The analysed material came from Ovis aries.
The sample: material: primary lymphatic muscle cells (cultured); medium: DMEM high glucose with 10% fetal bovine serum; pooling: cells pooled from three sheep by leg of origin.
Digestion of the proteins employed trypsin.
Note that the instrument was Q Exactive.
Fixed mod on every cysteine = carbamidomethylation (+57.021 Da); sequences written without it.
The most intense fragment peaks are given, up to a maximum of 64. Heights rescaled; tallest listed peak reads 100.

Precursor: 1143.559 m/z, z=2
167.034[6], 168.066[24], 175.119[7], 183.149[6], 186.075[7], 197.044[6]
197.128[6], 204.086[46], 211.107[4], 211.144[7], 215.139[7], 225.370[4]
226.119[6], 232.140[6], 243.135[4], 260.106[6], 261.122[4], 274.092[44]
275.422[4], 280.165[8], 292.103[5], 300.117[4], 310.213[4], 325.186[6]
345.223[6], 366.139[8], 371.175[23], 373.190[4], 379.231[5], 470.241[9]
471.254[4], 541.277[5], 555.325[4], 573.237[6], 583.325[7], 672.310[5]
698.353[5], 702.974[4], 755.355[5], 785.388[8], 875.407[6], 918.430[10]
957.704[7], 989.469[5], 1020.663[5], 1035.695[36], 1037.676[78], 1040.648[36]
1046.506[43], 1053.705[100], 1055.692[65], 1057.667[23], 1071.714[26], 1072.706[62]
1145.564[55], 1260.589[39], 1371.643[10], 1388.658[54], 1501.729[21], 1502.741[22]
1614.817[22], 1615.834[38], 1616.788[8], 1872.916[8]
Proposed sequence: SDPLCVLLQDVGGGNWTELGR 99%
Share of listed intensity explained: 32%; Stretches of unproven order: S1-P3, L4-C5, G13-E18
Explained peaks:
175.119	y1
232.140	y2
300.117	b3
345.223	y3
371.175	int(PLC)
373.190	int(LCV)
470.241	int(PLCV)
573.237	b5
583.325	int(PLCVL)
672.310	b6
785.388	b7
989.469	y9
1046.506	y10
1145.564	y11
1260.589	y12
1371.643	y13-NH3
1388.658	y13
1501.729	y14
1502.741	y14 isotope
1614.817	y15